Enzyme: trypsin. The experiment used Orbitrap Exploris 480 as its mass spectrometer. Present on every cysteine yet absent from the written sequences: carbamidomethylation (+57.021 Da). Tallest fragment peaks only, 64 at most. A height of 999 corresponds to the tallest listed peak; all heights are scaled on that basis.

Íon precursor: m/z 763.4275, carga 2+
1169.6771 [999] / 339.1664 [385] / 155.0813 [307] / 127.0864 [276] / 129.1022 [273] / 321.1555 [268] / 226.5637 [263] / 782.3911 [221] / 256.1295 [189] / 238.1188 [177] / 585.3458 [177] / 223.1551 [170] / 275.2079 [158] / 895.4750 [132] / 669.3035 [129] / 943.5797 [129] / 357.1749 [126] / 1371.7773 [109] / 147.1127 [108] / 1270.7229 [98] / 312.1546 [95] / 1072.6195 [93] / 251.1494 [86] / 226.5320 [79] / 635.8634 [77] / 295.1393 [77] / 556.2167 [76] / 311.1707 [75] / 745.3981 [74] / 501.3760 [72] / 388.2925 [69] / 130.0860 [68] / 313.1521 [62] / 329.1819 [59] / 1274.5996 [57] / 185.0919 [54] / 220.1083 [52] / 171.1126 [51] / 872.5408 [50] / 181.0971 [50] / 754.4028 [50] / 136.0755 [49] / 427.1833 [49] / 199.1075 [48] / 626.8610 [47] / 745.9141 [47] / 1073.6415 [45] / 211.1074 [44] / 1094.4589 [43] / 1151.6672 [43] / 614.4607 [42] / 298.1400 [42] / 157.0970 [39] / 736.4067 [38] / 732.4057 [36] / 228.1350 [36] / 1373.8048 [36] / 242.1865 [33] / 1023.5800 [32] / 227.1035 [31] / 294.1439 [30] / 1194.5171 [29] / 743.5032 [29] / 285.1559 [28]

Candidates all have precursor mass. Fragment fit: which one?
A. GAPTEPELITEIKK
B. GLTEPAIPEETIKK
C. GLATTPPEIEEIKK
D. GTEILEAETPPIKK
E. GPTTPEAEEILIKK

Best fit: E
Count of matched b and y ions: 3 for A, 4 for B, 4 for C, 3 for D and 17 for E.

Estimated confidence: high
What each peak is:
* 127.0864 = a2
* 129.1022 = y1-18
* 130.0860 = y1-17
* 147.1127 = y1
* 155.0813 = b2
* 171.1126 = internal PT-28
* 181.0971 = internal PT-18
* 199.1075 = internal PT
* 227.1035 = internal PE
* 228.1350 = a3
* 238.1188 = b3-18
* 242.1865 = internal IK
* 256.1295 = b3
* 275.2079 = y2
* 298.1400 = internal PEA
* 329.1819 = a4
* 339.1664 = b4-18
* 357.1749 = b4
* 388.2925 = y3
* 427.1833 = internal PEAE
* 501.3760 = y4
* 585.3458 = y10^2+
* 614.4607 = y5
* 626.8610 = y11-18^2+
* 635.8634 = y11^2+
* 743.5032 = y6
* 872.5408 = y7
* 943.5797 = y8
* 1072.6195 = y9
* 1151.6672 = y10-18
* 1169.6771 = y10
* 1270.7229 = y11
* 1371.7773 = y12